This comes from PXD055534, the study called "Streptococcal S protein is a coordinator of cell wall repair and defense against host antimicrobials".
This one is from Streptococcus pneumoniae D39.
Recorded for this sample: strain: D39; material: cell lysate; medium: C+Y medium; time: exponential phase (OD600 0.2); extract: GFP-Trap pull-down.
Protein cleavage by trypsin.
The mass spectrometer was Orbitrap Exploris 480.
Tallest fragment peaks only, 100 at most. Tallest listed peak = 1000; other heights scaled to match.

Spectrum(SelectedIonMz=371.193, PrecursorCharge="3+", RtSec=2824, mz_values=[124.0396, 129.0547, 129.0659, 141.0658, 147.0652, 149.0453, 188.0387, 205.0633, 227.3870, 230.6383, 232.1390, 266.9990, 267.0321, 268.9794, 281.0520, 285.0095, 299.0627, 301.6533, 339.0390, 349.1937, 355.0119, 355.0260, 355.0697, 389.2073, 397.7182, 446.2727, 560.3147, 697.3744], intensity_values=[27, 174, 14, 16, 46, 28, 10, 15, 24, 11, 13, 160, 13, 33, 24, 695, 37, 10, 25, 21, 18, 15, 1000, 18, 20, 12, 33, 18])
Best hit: GM(+15.99)LPHNTLGR
Assignment confidence: 90%
Other possibilities: n/a
Calculated monoisotopic mass: 1110.5604 Da; Backbone bonds with an ion: 6 of 9; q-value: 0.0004; Species: Streptococcus pneumoniae; Measured neutral mass: 1110.557 Da; Order not shown by the fragments: G1-M2, T7-L8, G9-R10
Assigned peaks: [(141.07, "b2-CH4SO"), (205.06, "b2"), (232.14, "y2"), (349.19, "y6^2"), (389.21, "y7-NH3^2"), (397.72, "y7^2"), (446.27, "y4"), (560.31, "y5"), (697.37, "y6")]